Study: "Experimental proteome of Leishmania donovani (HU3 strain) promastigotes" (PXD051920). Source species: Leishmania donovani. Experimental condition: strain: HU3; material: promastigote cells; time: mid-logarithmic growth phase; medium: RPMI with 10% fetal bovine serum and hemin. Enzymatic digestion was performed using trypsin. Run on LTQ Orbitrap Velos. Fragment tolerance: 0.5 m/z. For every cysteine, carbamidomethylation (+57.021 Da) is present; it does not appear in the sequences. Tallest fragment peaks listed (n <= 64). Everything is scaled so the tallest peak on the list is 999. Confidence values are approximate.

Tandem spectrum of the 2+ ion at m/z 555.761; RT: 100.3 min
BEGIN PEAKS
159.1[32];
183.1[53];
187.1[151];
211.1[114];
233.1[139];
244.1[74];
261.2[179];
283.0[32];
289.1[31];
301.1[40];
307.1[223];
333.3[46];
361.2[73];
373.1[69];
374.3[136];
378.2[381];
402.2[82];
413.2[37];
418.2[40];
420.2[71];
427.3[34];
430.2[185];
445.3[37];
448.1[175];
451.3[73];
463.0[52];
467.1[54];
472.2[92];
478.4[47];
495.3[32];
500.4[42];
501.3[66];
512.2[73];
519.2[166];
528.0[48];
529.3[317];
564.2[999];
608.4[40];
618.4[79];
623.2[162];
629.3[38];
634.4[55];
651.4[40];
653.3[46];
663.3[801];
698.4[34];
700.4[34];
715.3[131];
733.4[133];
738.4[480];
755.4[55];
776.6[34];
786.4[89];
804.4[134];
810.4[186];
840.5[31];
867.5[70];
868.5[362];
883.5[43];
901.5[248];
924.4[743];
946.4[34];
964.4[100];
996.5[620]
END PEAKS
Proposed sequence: GEGGFVWACK
Conf.: 0.99
Modifications: only the fixed ones
Theoretical neutral mass: 1109.4964 Da
Bond coverage: 8 of 9
Measured neutral mass: 1109.507 Da
Identified fragments:
BEGIN PEAKS
159.1[32] unassigned;
183.1[53] unassigned;
187.1[151] b2;
211.1[114] unassigned;
233.1[139] unassigned;
244.1[74] b3;
261.2[179] unassigned;
283.0[32] b4-18;
289.1[31] y2-18;
301.1[40] b4;
307.1[223] y2;
333.3[46] unassigned;
361.2[73] y3-17;
373.1[69] unassigned;
374.3[136] unassigned;
378.2[381] y3;
402.2[82] unassigned;
413.2[37] unassigned;
418.2[40] unassigned;
420.2[71] a5;
427.3[34] unassigned;
430.2[185] b5-18;
445.3[37] unassigned;
448.1[175] b5;
451.3[73] unassigned;
463.0[52] unassigned;
467.1[54] unassigned;
472.2[92] unassigned;
478.4[47] unassigned;
495.3[32] unassigned;
500.4[42] unassigned;
501.3[66] unassigned;
512.2[73] unassigned;
519.2[166] unassigned;
528.0[48] unassigned;
529.3[317] b6-18;
564.2[999] y4;
608.4[40] unassigned;
618.4[79] unassigned;
623.2[162] unassigned;
629.3[38] unassigned;
634.4[55] unassigned;
651.4[40] unassigned;
653.3[46] unassigned;
663.3[801] y5;
698.4[34] unassigned;
700.4[34] unassigned;
715.3[131] b7-18;
733.4[133] b7;
738.4[480] unassigned;
755.4[55] unassigned;
776.6[34] unassigned;
786.4[89] b8-18;
804.4[134] b8;
810.4[186] y6;
840.5[31] unassigned;
867.5[70] y7;
868.5[362] unassigned;
883.5[43] unassigned;
901.5[248] unassigned;
924.4[743] y8;
946.4[34] b9-18;
964.4[100] b9;
996.5[620] unassigned
END PEAKS